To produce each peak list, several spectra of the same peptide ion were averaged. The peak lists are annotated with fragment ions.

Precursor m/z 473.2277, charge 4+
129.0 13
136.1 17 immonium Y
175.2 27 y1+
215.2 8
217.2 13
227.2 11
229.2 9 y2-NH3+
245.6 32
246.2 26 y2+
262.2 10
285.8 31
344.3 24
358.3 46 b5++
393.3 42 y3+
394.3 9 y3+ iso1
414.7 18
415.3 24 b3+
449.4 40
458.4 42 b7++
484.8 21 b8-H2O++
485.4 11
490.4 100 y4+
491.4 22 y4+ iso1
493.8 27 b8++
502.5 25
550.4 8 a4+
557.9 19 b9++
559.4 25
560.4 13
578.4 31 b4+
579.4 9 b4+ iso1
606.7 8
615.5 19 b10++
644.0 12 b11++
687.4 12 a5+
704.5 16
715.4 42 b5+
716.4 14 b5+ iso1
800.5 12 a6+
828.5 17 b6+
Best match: REEYHLSAQDGNPFAR
Confidence in the match: high
PTMs: none; Calculated mass: 1888.8816 Da

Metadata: Source species: Zea mays. Fragmented using HCD. Fragment m/z values are accurate only to about 0.5.